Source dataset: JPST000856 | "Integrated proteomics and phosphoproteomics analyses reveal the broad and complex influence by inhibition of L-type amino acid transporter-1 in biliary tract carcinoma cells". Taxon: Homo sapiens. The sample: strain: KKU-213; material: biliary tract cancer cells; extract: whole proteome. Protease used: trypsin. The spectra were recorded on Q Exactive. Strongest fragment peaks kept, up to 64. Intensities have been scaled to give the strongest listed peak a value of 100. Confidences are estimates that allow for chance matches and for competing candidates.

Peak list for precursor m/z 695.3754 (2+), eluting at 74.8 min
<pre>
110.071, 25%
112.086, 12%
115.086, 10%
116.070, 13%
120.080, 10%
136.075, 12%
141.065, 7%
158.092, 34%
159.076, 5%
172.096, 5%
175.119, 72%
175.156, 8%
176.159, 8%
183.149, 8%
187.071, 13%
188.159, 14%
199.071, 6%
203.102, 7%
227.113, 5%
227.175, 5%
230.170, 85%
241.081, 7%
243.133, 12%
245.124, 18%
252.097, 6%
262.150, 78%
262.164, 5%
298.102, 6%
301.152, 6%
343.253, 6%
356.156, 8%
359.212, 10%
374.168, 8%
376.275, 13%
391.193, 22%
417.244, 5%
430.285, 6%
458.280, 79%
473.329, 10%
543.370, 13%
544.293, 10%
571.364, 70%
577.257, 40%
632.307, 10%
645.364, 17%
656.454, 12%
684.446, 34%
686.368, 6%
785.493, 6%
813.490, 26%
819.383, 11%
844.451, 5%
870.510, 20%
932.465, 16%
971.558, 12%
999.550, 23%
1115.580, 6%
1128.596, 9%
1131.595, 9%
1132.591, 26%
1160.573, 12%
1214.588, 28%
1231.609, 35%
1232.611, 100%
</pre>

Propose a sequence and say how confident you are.
[TMT6plex]-K[Succinyl]LLEGEESR
Confidence: good, 90%
Other contenders: -

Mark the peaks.
175.119: y1 +R
262.150: y2 +S
391.193: y3 +E
577.257: y5 +GE
819.383: y7 +LE
932.465: y8 +L
458.280: b1 +[TMT6plex]-K[Succinyl]
571.364: b2 +L
684.446: b3 +L
813.490: b4 +E
870.510: b5 +G
999.550: b6 +E
1128.596: b7 +E
158.092: y1-17
245.124: y2-17
374.168: y3-17
430.285: a1
543.370: a2
656.454: a3
785.493: a4
971.558: a6
686.368: prec-18^2+
159.076: int EG-28
187.071: int EG
227.175: int LL
243.133: int LE
112.086: imm(R-17)
230.170: whole tag

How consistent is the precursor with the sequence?
By calculation the m/z is 695.3748, which means an error of +0.9 ppm.

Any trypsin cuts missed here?
None.

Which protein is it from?
Keratin, type II cytoskeletal 7 (KRT7, P08729), residues 394 to 402 (other genes whose proteins hold it: 4).